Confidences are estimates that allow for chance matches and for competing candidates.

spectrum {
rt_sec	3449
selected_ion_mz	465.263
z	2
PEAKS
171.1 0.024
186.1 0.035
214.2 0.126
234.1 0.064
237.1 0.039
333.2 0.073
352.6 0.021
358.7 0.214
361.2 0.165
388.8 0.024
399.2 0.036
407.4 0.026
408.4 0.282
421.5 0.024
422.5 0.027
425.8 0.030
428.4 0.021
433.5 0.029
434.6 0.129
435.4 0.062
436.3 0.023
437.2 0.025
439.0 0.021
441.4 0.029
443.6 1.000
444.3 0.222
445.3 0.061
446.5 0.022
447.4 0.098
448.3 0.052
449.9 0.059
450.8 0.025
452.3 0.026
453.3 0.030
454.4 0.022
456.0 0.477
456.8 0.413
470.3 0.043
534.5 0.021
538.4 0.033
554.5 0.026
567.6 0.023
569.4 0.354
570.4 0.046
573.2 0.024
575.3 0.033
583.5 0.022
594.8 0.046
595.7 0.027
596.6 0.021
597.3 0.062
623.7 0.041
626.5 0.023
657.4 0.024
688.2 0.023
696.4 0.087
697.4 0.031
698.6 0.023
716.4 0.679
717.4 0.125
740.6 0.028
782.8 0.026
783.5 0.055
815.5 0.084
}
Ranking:
1. [Carbamyl]-AVFVHVSK (0.80)
2. something unlisted (0.20)
Precursor neutral mass: 928.511 Da
Peaks accounted for:
m/z 234.1: y2
m/z 470.3: y4
m/z 569.4: y5
m/z 716.4: y6
m/z 358.7: y6 2+
m/z 815.5: y7
m/z 408.4: y7 2+
m/z 214.2: b2
m/z 361.2: b3
m/z 597.3: b5
m/z 696.4: b6
m/z 783.5: b7
m/z 452.3: y4-H2O
m/z 453.3: y4-NH3
m/z 186.1: a2
m/z 456.0: parent-H2O 2+
m/z 570.4: y5 isotope
m/z 697.4: b6 isotope
m/z 717.4: y6 isotope

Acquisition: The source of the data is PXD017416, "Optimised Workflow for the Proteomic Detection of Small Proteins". The biological source of the sample is Bacillus subtilis subsp. subtilis str. 168. The sample: strain: 168 trp+; material: cells; extract: Lys-C digest; method: LTQ Orbitrap Elite, CID. MS2 fragmentation method: CID. The fragment scans are low resolution (about ±0.5 m/z).